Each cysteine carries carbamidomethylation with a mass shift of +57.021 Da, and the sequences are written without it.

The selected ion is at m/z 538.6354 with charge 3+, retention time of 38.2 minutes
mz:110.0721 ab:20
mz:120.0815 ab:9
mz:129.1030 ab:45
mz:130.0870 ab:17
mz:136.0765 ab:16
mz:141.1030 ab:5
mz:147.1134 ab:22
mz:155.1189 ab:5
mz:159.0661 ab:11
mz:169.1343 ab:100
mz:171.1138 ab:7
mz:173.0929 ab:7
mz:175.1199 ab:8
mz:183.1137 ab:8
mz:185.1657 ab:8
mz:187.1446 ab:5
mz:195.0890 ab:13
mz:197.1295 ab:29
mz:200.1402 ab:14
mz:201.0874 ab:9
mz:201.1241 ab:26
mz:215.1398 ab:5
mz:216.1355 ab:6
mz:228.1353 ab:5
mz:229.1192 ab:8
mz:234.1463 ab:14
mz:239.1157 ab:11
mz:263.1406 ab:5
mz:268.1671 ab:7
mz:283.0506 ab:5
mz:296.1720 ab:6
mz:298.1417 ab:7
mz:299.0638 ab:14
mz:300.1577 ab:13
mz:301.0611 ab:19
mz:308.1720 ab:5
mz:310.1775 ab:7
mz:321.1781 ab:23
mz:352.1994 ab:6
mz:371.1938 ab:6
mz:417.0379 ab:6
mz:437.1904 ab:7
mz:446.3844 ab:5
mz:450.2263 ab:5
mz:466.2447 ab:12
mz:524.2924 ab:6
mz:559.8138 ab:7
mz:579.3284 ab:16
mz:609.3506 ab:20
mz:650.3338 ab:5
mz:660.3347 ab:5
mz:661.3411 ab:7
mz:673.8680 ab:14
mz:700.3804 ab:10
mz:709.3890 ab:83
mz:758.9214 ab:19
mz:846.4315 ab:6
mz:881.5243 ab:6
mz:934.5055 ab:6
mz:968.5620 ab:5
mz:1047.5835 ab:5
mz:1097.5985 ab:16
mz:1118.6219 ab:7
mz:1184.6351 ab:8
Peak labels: y(1)-H2O = 129.1030, y(1)-NH3 = 130.0870, y(1) = 147.1134, a(2) = 169.1343, VA internal = 171.1138, AE-CO internal = 173.0929, LS-H2O internal = 183.1137, b(2) = 197.1295, AE internal = 201.0874, LS internal = 201.1241, y(2)-H2O = 216.1355, EV internal = 229.1192, y(2) = 234.1463, b(3) = 268.1671, VAE internal = 300.1577, y(3) = 321.1781, AEVA internal = 371.1938, y(4) = 450.2263, y(9)²⁺ = 524.2924, y(10)²⁺ = 559.8138, y(11)²⁺ = 609.3506, y(6) = 650.3338, y(12)²⁺ = 673.8680, y(13)-H2O²⁺ = 700.3804, y(13)²⁺ = 709.3890, y(14)²⁺ = 758.9214, y(8) = 934.5055, y(9) = 1047.5835, y(10) = 1118.6219
Interpretation: PVAEVAIRQLSESSK (very high, 99%)
Modified residues: none
Theoretical neutral mass: 1612.8784 Da
Precursor mass error: +3.7 ppm
From protein: C2 domain-containing protein 2 (C2CD2, Q9Y426)
Location: 487-501
Precursor neutral mass: 1612.884 Da
Order taken from the database: R8-Q9, L10-S11

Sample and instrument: The sample originates from Homo sapiens. Precursors were fragmented using HCD.